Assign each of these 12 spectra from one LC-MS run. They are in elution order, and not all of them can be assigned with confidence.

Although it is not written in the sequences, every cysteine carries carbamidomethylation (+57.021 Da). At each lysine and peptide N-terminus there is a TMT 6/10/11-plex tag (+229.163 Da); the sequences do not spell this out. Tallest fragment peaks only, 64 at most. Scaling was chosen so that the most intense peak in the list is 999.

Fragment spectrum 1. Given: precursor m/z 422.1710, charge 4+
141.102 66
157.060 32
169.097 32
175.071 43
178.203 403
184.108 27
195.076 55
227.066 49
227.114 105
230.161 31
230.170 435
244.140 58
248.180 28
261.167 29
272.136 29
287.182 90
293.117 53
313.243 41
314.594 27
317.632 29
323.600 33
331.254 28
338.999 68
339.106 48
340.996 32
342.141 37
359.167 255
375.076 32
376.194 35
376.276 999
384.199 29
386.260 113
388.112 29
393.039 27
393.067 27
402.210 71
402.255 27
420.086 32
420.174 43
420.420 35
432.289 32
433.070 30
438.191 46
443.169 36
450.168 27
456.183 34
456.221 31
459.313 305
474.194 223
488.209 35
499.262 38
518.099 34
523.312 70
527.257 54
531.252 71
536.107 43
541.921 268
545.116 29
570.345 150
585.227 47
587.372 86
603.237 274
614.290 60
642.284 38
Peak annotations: no ion series assigned
Ranked matches: no confident match
Observed mass: 1684.655 Da

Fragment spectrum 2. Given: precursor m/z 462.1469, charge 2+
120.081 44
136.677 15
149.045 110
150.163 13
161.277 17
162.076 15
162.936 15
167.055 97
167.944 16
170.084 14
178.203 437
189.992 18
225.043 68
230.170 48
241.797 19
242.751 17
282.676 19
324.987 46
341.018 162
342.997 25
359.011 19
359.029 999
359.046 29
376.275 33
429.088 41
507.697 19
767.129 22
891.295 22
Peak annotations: no ion series assigned
Ranked matches: none found
Observed mass: 922.279 Da

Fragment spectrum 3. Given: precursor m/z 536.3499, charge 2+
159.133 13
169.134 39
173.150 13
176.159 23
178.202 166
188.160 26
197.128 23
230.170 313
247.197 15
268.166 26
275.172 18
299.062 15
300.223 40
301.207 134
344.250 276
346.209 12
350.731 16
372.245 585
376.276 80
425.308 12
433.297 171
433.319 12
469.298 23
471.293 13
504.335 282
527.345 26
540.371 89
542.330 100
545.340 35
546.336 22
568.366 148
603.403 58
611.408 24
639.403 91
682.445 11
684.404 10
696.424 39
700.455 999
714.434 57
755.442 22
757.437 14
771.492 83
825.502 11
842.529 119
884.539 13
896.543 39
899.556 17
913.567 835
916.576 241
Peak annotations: no ion series assigned
Ranked matches: unassigned
Observed mass: 1070.685 Da

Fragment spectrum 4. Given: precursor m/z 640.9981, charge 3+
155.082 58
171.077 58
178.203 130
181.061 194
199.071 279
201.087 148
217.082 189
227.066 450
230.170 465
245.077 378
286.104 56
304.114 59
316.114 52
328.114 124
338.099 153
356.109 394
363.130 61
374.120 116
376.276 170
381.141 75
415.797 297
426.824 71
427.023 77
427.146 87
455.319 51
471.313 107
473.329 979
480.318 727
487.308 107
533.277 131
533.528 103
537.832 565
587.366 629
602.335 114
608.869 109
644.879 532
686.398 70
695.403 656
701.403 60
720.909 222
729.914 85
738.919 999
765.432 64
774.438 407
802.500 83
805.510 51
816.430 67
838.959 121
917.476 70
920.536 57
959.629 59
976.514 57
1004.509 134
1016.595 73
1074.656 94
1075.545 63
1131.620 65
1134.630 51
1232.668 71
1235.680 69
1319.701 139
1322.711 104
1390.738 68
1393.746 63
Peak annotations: no ion series assigned
Ranked matches: unassigned
Observed mass: 1919.972 Da

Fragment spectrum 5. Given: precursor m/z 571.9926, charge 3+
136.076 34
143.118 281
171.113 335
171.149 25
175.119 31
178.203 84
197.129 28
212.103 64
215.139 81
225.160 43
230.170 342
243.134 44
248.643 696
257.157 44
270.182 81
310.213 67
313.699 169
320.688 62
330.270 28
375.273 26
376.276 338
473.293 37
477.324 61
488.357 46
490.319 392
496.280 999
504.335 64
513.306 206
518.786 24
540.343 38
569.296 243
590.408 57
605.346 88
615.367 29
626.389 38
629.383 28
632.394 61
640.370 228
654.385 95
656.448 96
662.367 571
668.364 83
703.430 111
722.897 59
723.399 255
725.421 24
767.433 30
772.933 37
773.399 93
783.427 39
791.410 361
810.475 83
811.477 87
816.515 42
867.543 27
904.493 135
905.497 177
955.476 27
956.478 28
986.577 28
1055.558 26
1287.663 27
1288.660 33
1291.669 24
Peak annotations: no ion series assigned
Ranked matches: no confident match
Observed mass: 1712.956 Da

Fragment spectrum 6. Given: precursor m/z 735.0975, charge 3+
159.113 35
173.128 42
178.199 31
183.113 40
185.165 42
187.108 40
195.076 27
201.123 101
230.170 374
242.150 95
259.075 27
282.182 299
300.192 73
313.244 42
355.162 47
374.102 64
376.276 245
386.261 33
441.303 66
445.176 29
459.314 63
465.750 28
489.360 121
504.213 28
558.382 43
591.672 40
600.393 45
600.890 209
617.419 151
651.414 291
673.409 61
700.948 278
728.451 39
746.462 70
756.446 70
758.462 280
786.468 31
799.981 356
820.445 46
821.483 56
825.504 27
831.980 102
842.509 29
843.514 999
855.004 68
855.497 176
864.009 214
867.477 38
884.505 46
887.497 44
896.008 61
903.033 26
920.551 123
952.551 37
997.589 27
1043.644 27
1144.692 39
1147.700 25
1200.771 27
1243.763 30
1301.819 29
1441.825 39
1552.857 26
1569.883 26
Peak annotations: no ion series assigned
Ranked matches: no confident match
Observed mass: 2202.271 Da

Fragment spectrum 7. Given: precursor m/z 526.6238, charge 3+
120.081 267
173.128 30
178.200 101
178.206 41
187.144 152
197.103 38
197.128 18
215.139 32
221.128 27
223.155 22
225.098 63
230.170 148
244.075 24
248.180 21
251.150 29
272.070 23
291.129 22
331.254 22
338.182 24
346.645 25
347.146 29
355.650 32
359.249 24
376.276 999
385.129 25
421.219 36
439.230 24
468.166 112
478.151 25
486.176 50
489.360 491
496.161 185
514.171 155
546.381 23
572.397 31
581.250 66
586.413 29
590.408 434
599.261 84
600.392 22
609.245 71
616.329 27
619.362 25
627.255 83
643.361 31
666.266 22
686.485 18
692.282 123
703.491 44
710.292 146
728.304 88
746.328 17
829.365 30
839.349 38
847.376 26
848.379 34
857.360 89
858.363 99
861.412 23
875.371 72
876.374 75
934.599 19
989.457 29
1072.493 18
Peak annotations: no ion series assigned
Ranked matches: unidentified
Observed mass: 1576.850 Da

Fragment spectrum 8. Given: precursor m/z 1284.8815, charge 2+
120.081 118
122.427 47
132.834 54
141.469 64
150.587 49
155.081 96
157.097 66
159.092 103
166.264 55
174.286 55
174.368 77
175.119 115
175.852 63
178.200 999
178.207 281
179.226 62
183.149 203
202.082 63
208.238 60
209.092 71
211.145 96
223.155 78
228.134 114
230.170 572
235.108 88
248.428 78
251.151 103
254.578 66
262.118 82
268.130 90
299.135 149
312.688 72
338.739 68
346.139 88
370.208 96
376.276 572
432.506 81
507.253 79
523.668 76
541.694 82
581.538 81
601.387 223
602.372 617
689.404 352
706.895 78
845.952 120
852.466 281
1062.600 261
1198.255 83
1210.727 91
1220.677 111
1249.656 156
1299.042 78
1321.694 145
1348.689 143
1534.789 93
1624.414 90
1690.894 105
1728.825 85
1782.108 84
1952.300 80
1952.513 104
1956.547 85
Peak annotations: no ion series assigned
Ranked matches: not identified
Observed mass: 2567.748 Da

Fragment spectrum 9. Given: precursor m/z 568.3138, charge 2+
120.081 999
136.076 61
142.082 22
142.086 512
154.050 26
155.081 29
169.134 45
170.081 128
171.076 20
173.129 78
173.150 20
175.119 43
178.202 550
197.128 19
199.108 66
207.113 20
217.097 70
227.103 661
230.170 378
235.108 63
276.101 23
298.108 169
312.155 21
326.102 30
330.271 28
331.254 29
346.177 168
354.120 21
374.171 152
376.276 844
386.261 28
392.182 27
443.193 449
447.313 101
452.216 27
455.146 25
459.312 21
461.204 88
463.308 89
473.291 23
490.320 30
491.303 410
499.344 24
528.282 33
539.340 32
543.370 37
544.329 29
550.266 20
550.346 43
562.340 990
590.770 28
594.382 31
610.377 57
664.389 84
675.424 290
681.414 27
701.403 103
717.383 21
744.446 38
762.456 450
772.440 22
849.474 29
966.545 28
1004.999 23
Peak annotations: no ion series assigned
Ranked matches: unknown
Observed mass: 1134.613 Da

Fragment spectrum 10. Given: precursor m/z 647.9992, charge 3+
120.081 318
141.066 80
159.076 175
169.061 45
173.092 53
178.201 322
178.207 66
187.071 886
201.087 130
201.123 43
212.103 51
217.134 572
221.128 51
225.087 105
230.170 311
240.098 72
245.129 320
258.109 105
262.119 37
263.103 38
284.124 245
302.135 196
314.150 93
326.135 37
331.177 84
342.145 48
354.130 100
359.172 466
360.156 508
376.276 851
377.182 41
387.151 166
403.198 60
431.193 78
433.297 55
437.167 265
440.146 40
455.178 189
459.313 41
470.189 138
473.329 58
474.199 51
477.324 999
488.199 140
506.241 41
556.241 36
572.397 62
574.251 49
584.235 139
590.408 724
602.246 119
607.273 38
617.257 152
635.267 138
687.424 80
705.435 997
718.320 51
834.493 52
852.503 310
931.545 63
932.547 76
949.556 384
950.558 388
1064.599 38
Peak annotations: no ion series assigned
Ranked matches: no confident match
Observed mass: 1940.976 Da

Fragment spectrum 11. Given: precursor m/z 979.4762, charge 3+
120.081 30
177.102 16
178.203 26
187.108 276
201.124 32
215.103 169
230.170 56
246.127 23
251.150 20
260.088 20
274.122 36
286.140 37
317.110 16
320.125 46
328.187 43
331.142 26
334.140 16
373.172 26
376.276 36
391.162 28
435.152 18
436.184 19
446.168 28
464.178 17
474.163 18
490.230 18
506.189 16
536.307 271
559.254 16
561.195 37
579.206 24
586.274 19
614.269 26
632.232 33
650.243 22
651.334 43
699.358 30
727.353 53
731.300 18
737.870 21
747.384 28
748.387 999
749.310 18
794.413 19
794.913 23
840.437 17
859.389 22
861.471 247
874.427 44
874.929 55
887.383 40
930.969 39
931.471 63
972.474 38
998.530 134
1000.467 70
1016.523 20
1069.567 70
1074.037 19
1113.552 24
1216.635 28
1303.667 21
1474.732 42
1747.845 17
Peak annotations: no ion series assigned
Ranked matches: not identified
Observed mass: 2935.407 Da

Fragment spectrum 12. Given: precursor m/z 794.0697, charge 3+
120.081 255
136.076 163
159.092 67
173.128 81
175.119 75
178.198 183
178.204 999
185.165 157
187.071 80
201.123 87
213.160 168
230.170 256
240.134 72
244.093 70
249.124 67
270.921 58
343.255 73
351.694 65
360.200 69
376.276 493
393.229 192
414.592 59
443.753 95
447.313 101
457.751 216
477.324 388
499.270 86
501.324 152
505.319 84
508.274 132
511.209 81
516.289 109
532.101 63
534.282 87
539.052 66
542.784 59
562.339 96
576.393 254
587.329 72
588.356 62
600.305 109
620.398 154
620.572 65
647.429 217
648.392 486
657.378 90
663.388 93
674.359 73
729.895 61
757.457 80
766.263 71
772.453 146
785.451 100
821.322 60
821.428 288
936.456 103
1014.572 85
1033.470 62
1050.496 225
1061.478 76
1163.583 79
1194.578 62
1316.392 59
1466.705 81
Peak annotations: no ion series assigned
Ranked matches: unknown
Observed mass: 2379.187 Da
Some peaks fit a peptide that may have been co-isolated: LTGFHETSNINDFSAGVANR/3 at m/z 793.74, with y1 175.119, y3 360.200, b3 501.324, y5 516.289, y6 587.329, b4 648.392, y7 674.359, b5 785.451, y8 821.428, y9 936.456, y10 1050.496, y11 1163.583

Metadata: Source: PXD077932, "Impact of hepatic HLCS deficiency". The sample was prepared from Mus musculus. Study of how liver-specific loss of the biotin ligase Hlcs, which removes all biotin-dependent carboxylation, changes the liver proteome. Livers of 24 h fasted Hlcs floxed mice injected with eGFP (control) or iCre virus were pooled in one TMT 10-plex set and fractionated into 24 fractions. Experimental condition: run type: fraction series; material: liver; genotype: Hlcs floxed; time: 24 h fasted; tmt mix: eGFP-injected control and iCre-injected Hlcs liver knockout; fraction: 4. Digestion enzyme: trypsin. Acquisition: HCD on Orbitrap Fusion Lumos.